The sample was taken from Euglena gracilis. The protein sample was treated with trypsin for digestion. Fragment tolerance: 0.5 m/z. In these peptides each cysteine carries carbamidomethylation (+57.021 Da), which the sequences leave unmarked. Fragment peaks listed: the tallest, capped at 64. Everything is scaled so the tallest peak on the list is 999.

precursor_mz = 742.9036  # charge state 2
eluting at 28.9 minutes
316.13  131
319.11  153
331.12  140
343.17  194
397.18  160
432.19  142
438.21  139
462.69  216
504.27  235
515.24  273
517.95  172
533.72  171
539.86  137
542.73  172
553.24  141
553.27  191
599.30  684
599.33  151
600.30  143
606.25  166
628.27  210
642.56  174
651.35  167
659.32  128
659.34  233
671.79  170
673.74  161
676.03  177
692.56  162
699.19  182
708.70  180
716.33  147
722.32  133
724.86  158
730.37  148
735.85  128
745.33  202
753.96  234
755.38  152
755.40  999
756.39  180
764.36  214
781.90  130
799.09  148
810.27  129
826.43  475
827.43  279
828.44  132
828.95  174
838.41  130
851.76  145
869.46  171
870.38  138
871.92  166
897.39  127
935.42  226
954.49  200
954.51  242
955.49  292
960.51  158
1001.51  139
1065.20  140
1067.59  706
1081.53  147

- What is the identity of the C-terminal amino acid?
  R = arginine.

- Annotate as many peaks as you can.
  343.17 y3 +PAR, 599.30 y6 +GQA, 755.40 y8 +GV, 826.43 y9 +A, 954.51 y10 +Q, 1067.59 y11 +L, 319.11 b3 +FGN, 659.34 b6 +VLQ, 730.37 b7 +A, 397.18 y4-NH3, 869.46 b9-NH3, 756.39 y8 13C, 827.43 y9 13C

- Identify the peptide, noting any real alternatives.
  FGNVLQAGVGQAPAR (0.99)